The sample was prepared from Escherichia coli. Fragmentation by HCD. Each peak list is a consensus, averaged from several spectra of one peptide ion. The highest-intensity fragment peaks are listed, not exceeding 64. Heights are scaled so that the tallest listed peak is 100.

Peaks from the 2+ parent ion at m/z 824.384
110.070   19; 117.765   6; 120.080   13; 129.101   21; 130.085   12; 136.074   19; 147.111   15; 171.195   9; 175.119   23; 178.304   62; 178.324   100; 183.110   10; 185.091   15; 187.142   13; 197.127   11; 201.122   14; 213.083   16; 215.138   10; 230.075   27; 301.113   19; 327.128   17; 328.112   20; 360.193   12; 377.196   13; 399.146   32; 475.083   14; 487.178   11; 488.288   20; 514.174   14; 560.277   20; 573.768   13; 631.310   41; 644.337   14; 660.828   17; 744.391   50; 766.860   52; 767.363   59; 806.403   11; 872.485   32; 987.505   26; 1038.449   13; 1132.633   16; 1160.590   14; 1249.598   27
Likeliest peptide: DPDADFDKLAAEQGR
Match confidence: very strong
Intensity explained: 47%
Bond coverage: 12 of 14
From protein: Energy-dependent translational throttle protein EttA (ettA, P0A9W3)
Location: 113-127
Protein's organism: Escherichia coli
Stretches of unproven order: A11-E12, Q13-G14
Peak identities:
175.119 → y1 +R
360.193 → y3 +QG
560.277 → y5 +AE
631.310 → y6 +A
744.391 → y7 +L
872.485 → y8 +K
987.505 → y9 +D
1249.598 → y11 +DF
660.828 → y12 2+ +A
766.860 → y14 2+ +PD
213.083 → b2 +DP
328.112 → b3 +D
399.146 → b4 +A
514.174 → b5 +D
185.091 → a2
120.080 → immonium F
767.363 → y14 2+ iso1